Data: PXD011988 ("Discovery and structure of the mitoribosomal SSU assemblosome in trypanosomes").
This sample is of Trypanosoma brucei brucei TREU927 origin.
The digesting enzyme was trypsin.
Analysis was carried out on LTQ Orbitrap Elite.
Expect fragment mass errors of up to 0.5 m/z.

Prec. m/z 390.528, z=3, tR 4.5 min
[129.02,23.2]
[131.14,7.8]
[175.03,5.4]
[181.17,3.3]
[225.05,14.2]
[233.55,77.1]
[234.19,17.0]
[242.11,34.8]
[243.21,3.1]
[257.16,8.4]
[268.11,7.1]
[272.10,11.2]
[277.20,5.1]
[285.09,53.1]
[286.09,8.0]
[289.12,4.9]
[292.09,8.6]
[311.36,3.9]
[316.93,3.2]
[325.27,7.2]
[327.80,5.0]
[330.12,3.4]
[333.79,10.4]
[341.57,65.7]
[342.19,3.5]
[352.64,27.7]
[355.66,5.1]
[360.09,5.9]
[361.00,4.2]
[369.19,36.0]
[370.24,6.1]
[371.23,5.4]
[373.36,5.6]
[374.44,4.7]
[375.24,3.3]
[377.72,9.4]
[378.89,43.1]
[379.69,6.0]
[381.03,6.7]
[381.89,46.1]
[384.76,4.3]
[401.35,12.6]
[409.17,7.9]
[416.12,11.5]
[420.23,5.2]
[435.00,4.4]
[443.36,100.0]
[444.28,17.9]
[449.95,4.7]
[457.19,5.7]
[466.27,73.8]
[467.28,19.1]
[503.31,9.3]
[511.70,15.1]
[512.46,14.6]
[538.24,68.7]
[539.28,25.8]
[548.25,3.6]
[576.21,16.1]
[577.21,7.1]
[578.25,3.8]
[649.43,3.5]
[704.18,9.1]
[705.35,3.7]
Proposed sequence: FHMC[+57.0215]KPPPR 99%
Calculated mass: 1168.5634 Da
Matched intensity: 54%
From protein: Uncharacterized protein (Tb07.13M20.50, Q57YD4)
Taxon: Trypanosoma brucei
Neutral mass: 1168.562 Da
Residues whose order the peaks leave open: none
Ions assigned: 175.03 y1 | 272.10 y2 | 369.19 y3 | 466.27 y4 | 233.55 y4 2+ | 377.72 y6 2+ | 443.36 y7 2+ | 511.70 y8 2+ | 341.57 y8 3+ | 285.09 b2 | 416.12 b3 | 576.21 b4 | 704.18 b5 | 352.64 b5 2+ | 401.35 b6 2+ | 257.16 a2 | 370.24 y3 isotope | 467.28 y4 isotope | 577.21 b4 isotope | 705.35 b5 isotope